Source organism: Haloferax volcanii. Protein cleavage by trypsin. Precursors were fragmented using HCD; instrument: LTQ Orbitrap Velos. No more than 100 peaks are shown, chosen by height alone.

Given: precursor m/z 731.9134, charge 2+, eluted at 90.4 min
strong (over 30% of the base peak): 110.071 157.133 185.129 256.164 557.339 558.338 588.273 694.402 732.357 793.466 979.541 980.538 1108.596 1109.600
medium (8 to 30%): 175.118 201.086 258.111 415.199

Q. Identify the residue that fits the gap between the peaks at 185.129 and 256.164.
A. The distance between the peaks is 71.035, which fits the residue mass of alanine (A), 71.037.

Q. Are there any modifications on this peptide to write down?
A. None to report.

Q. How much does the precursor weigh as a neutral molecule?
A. Multiplying (m/z − 1.00728) by 2 gives a neutral mass of 1461.812 Da.

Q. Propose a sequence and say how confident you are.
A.
1) LAAVEWVHPTAIR [0.99]

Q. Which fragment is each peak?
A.
- 110.071: immonium H
- 157.133: a2
- 175.118: y1
- 185.129: b2
- 256.164: b3
- 415.199: int VEW
- 557.339: y5
- 558.338: y5 iso1
- 694.402: y6
- 793.466: y7
- 979.541: y8
- 980.538: y8 iso1
- 1108.596: y9
- 1109.600: y9 iso1

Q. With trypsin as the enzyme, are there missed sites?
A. It has none.

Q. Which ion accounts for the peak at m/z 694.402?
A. m/z 694.402 is labelled y6, which refers to the last 6 residues (HPTAIR), charge 1+.

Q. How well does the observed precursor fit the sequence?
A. Theoretical m/z 731.9119; mass error +2.1 ppm.